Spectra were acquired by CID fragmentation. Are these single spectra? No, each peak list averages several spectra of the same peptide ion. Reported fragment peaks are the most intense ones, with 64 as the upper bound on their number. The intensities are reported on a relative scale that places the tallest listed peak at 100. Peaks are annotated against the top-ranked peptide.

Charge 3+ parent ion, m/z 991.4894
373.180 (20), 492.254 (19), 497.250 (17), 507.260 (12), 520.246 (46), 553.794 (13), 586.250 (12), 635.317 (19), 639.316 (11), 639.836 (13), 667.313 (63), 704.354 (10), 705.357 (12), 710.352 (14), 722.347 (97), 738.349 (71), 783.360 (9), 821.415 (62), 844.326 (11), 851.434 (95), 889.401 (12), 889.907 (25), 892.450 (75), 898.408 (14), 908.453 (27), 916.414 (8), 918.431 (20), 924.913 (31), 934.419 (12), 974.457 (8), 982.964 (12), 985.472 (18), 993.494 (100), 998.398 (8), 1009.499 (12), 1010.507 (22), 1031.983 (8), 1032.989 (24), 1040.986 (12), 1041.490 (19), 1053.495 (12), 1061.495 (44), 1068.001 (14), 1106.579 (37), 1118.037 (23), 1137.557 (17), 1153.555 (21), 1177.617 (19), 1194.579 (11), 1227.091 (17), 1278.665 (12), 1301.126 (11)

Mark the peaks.
y9 993.494, y6 722.347, b8 851.434, y8 892.450, b7 738.349, b6 667.313, y7 821.415, b5 520.246, y21++ 1061.495, y10 1106.579, b9 908.453, y20++ 1032.989, y22++ 1118.037, y23++ 1153.555, b4 373.180, y18++ 918.431, a5 492.254, y5 635.317, y11 1177.617, precursor-H2O+++ 985.472, y24++ 1227.091, y9++ 497.250, b11 1137.557, a7 710.352, y12++ 639.836, y10++ 553.794, y12 1278.665, b10 1009.499, y4 507.260, a6 639.316, b12 1194.579, y13++ 704.354

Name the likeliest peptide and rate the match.
PAGFFFALGTQGGGQEETALTAVSQLTHH
How sure: very high, 99%
Other contenders: nothing close

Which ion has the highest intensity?
Ion: y9. m/z: 993.494. Corresponds to the last 9 residues (TAVSQLTHH), charge 1+.